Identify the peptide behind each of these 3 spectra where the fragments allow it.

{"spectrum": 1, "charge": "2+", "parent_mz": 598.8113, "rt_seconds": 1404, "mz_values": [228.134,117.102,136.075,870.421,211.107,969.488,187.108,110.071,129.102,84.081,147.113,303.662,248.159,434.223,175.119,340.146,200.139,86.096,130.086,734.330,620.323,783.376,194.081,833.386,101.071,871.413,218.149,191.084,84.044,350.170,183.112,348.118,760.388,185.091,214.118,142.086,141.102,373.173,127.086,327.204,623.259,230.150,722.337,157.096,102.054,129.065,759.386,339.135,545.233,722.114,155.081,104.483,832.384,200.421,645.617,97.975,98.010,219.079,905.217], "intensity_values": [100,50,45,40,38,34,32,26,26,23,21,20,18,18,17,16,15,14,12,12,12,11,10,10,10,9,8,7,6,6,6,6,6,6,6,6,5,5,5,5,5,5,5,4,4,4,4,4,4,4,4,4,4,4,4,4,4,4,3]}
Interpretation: VQVSYK(+58.01)GETK (75%)
Neutral mass: 1195.608 Da
Interpreted peaks:
- b_2, 228.13
- immonium Y, 136.08
- y_7, 870.42
- b_2-NH3, 211.11
- y_8, 969.49
- int VS, 187.11
- y_1-H2O, 129.10
- immonium K-NH3, 84.08
- y_1, 147.11
- y_2, 248.16
- y_4, 434.22
- a_2, 200.14
- y_1-NH3, 130.09
- y_5, 620.32
- immonium Q, 101.07
- immonium E-H2O, 84.04
- int YK(+58.01), 350.17
- int K(+58.01)GE, 373.17
- b_3, 327.20
- y_2-H2O, 230.15
- immonium E, 102.05

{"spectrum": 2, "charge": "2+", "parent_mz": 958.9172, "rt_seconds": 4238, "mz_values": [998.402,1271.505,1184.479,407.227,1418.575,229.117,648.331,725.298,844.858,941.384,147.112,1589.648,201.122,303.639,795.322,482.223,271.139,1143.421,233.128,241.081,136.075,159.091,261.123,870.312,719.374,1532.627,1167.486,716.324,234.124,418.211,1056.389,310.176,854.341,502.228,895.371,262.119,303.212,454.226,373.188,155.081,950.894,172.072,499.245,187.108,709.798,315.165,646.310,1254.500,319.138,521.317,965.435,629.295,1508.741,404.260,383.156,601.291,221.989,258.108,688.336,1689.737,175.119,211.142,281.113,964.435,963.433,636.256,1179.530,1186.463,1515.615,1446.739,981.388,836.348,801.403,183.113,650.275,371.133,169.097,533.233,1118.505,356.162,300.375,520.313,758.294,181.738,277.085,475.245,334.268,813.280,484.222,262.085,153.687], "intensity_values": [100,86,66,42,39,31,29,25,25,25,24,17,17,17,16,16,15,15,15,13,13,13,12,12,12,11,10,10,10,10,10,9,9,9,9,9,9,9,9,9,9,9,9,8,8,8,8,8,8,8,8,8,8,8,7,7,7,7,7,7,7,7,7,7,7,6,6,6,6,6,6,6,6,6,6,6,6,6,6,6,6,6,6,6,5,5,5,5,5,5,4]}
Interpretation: no peptide assigned
Neutral mass: 1915.820 Da

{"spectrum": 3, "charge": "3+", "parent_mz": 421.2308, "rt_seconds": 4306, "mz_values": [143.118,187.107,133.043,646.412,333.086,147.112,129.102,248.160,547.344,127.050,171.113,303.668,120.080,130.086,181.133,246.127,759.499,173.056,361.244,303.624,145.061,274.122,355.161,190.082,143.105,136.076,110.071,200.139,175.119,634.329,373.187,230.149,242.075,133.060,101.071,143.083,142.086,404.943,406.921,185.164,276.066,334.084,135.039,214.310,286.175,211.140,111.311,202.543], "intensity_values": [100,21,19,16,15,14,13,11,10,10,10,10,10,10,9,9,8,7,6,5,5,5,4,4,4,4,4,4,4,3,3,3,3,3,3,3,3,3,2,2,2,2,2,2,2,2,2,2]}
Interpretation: GLGDC(+57.02)LVK(+58.01)ITK (75%)
Neutral mass: 1260.671 Da
Interpreted peaks:
- a_2, 143.12
- immonium C(cam), 133.04
- y_5, 646.41
- int GDC(+57.02), 333.09
- y_1, 147.11
- y_1-H2O, 129.10
- y_2, 248.16
- y_4, 547.34
- b_2, 171.11
- y_1-NH3, 130.09
- int C(+57.02)L-CO, 246.13
- y_6, 759.50
- int GD, 173.06
- y_3, 361.24
- int GD-CO, 145.06
- int C(+57.02)L, 274.12
- a_3, 200.14
- int C(+57.02)LV, 373.19
- y_2-H2O, 230.15
- int DC(+57.02), 276.07
- int VK(+58.01), 286.18

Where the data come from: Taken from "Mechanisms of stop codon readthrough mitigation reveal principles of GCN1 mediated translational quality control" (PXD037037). The study's record names Caenorhabditis elegans and Homo sapiens. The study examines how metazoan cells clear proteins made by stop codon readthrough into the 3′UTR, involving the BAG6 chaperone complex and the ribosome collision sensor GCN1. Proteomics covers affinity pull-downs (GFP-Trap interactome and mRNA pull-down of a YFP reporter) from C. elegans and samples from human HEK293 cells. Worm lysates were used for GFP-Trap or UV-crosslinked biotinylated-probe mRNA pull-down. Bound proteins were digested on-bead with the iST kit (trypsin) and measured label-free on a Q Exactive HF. The digest was prepared with trypsin. The mass spectrometer used was Q Exactive HF, with HCD as the fragmentation method.